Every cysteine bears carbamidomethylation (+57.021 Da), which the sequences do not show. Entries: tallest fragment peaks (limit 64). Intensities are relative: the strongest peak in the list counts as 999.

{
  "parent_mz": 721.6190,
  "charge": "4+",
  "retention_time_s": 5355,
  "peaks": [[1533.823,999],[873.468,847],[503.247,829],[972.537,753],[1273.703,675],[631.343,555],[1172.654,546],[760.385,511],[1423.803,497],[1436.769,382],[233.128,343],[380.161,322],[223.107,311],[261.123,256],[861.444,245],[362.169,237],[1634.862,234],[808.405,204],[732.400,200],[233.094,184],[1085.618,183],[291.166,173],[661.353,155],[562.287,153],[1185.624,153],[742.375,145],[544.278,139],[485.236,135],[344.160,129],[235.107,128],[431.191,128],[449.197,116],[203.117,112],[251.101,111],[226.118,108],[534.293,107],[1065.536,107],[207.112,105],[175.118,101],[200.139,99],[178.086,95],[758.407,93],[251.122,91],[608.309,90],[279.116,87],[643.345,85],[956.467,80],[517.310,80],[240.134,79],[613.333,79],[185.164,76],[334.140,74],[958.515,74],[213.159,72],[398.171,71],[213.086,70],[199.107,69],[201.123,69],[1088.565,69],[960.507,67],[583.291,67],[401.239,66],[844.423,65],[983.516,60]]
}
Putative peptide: LVGSIVEPYYQYQSAPGAVETNSAALR
Probability correct: 0.90
PTMs: none; Theoretical neutral mass: 2882.4450 Da; Mass error: +0.6 ppm; Explained intensity: 14%; Neutral mass: 2882.447 Da; Order not shown by the fragments: L1-V2, G3-Y9, Y10-A15, G17-A18, S23-L26
Peak identities: y6 at 631.343; y8 at 861.444; y7 at 732.400; y12 at 1185.624; y1 at 175.118; y5 at 517.310; y6-H2O at 613.333; a2 at 185.164; b9 at 958.515; b2 at 213.159; y11 at 1088.565; y9 at 960.507; y8-NH3 at 844.423

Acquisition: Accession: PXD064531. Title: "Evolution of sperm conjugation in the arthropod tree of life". The sample: organism: Cuerna striata; material: spermatostyles (pooled from several males); extract: SDS-PAGE gel slice, in-gel tryptic digest; fraction: gel slice 2. The proteins had been digested by trypsin. Acquisition was done on Orbitrap Fusion Lumos.